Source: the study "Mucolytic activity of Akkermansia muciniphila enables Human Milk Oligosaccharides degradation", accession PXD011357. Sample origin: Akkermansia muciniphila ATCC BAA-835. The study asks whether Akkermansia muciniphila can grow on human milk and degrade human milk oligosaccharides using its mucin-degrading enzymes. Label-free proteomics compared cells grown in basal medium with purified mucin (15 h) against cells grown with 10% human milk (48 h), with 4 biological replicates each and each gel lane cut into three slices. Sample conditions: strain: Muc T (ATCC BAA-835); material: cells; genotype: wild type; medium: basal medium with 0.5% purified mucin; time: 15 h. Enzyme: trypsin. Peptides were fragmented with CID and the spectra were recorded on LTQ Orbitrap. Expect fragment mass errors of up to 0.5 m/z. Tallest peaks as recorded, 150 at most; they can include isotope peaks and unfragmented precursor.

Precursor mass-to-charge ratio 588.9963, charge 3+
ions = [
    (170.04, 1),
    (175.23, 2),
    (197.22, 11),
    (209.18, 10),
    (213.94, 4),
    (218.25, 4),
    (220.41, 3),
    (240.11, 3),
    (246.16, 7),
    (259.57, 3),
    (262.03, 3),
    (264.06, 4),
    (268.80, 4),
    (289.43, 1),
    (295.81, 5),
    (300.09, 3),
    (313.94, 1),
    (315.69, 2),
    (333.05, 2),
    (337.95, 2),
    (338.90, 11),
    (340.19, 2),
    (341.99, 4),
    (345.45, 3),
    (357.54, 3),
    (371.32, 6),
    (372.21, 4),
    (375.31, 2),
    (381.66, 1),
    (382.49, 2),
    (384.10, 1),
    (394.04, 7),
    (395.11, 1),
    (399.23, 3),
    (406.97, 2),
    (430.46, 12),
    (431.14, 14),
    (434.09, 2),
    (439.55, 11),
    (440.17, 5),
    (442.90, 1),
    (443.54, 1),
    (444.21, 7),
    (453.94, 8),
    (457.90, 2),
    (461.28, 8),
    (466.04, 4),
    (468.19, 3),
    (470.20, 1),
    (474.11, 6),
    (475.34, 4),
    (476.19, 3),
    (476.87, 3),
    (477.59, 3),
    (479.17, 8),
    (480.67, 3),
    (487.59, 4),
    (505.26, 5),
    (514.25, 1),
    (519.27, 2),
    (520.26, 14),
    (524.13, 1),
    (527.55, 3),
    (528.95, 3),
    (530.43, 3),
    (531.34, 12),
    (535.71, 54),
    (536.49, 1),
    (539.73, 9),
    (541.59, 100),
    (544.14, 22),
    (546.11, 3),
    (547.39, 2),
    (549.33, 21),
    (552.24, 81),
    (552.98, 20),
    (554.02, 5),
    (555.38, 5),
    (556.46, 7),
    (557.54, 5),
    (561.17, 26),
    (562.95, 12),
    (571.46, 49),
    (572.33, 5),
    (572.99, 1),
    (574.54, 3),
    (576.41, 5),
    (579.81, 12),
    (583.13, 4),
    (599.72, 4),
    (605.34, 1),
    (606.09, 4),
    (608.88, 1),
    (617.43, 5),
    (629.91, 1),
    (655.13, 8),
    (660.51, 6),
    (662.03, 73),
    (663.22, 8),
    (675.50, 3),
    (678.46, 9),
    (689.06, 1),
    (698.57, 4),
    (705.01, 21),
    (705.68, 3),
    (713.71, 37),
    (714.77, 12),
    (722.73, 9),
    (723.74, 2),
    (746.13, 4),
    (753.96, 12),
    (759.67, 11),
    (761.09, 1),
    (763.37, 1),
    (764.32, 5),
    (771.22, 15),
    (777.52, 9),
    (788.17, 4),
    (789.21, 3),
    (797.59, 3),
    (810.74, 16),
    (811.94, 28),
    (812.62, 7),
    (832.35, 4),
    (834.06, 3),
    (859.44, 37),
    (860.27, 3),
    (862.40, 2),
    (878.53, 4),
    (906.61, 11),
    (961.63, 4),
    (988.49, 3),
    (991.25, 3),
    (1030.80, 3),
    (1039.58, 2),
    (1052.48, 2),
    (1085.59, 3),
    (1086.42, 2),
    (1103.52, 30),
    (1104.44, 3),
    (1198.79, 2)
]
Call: AAPVPLIPFPSQVDWK (confidence 99%)
Modifications: none
Calculated mass: 1763.9610 Da
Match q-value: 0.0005
Protein: beta-N-acetylhexosaminidase (Amuc_1924, B2UNM1)
Protein's organism: Akkermansia muciniphila
Precursor neutral mass: 1763.967 Da
Residues the ladder does not order: P5-L6, P8-F9, P10-K16
Labelled peaks: 240.11: b3, 430.46: y7++, 431.14: y3-NH3, 453.94: b9++, 531.34: b6-H2O, 549.33: b6, 552.24: y9++, 705.01: y12-H2O++, 713.71: y12++, 811.94: y14++, 859.44: y7, 860.27: y7 isotope, 906.61: b9, 1103.52: y9, 1104.44: y9 isotope